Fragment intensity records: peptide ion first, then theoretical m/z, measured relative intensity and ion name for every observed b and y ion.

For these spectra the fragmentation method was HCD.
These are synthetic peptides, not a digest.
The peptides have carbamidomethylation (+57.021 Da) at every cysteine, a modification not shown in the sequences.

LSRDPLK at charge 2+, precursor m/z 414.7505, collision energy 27
147.113 40 y1
201.123 3 b2
260.197 7 y2
285.156 4 b5++
357.250 75 y3
358.208 3 y6++
472.251 100 b4
569.304 11 b5
682.388 36 b6
715.410 6 y6

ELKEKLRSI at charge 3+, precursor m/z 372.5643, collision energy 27
132.102 6 y1
219.134 7 y2
244.663 4 y4++
308.711 9 y5++
371.229 2 b3
373.232 7 y6++
375.235 50 y3
437.279 41 y7++
449.279 4 b7++
488.319 74 y4
492.795 100 b8++
493.821 19 y8++
500.271 3 b4
616.414 10 y5
745.457 15 y6

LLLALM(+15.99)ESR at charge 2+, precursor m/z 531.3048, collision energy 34
175.119 6 y1
227.175 100 b2
262.151 16 y2
326.160 16 y5++
340.259 17 b3
361.679 4 y6++
391.194 12 y3
411.297 6 b4
418.221 9 y7++
474.763 1 y8++
538.229 32 y4
651.313 53 y5
722.350 88 y6
835.434 98 y7
948.518 13 y8

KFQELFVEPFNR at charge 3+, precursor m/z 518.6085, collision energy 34
175.119 7 y1
218.619 1 y3++
267.145 27 y4++
276.171 1 b2
289.162 8 y2
323.682 1 b5++
397.216 1 b6++
404.229 3 b3
436.230 14 y3
533.283 100 y4
646.356 20 b5
662.326 21 y5
761.394 10 y6
793.424 23 b6
892.493 7 b7
908.462 2 y7
1021.535 1 b8
1021.547 1 y8

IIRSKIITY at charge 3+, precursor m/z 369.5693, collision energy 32
182.081 100 y1
227.175 7 b2
283.129 26 y2
299.705 9 b5++
356.247 19 b6++
383.277 11 b3
412.789 4 b7++
470.309 8 b4
497.308 10 y8++
598.404 70 b5
711.488 32 b6

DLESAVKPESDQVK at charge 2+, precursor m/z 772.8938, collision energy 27
147.113 31 y1
229.118 20 b2
358.161 19 b3
374.240 9 y3
445.193 9 b4
516.230 24 b5
594.317 43 y11++
615.298 30 b6
658.838 26 y12++
715.380 23 y13++
802.394 100 y7
930.489 49 y8
1029.557 35 y9
1171.548 15 b11
1187.627 16 y11
1299.606 24 b12
1398.675 13 b13

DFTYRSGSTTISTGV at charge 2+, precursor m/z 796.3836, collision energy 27
118.086 6 y1
175.108 36 y2
263.103 13 b2
276.155 43 y3
363.187 42 y4
364.150 8 b3
457.704 2 b8++
476.271 6 y5
508.228 1 b9++
558.751 13 b10++
577.319 2 y6
615.293 7 b11++
658.810 12 b12++
683.315 15 b5
709.333 2 b13++
737.844 2 b14++
770.347 5 b6
827.368 8 b7
909.452 1 y10
914.400 9 b8
1015.448 18 b9
1065.553 4 y11
1116.496 55 b10
1228.617 4 y12
1229.580 100 b11
1316.612 40 b12
1329.664 3 y13
1417.659 5 b13
1474.681 3 b14

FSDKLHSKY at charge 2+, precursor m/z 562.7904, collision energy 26
182.081 15 y1
235.108 8 b2
310.176 10 y2
350.135 6 b3
397.208 13 y3
445.740 7 y7++
472.253 100 b8++
489.256 19 y8++
534.267 11 y4
591.314 7 b5
647.351 7 y5
728.373 18 b6
775.446 6 y6
815.405 9 b7
890.473 12 y7
977.505 6 y8

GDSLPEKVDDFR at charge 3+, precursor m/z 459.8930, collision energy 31
173.056 16 b2
175.119 5 y1
260.088 19 b3
322.187 79 y2
373.172 1 b4
390.206 12 y6++
437.214 9 y3
454.727 4 y7++
470.225 1 b5
503.254 100 y8++
552.241 18 y4
559.796 7 y9++
603.312 6 y10++
651.310 27 y5
779.405 34 y6
908.447 19 y7
1005.500 10 y8

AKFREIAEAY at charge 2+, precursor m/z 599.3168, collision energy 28
182.081 51 y1
200.139 6 b2
253.118 43 y2
347.208 2 b3
373.221 2 b6++
382.161 4 y3
408.740 10 b7++
453.198 3 y4
473.261 50 b8++
503.309 2 b4
508.780 100 b9++
563.798 5 y9++
632.352 4 b5
745.436 20 b6
816.473 30 b7
851.426 4 y7
945.515 70 b8
998.494 27 y8
1016.552 47 b9

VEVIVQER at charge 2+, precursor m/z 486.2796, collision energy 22
175.119 2 y1
229.118 100 b2
266.148 1 y4++
304.162 4 y2
322.690 2 y5++
328.187 36 b3
372.224 15 y6++
432.220 16 y3
436.745 3 y7++
441.271 10 b4
531.289 40 y4
540.339 3 b5
644.373 43 y5
668.398 1 b6
743.441 67 y6
797.440 1 b7
872.484 7 y7

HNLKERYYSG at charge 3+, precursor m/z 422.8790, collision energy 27
163.071 75 y2
247.148 3 b4++
252.109 55 b2
311.669 7 b5++
326.135 4 y3
365.193 23 b3
389.720 20 b6++
451.722 5 y7++
471.251 34 b7++
493.288 3 b4
508.264 7 y8++
552.783 100 b8++
565.285 21 y9++
596.299 47 b9++
645.299 12 y5
774.342 26 y6
902.437 3 y7
941.495 4 b7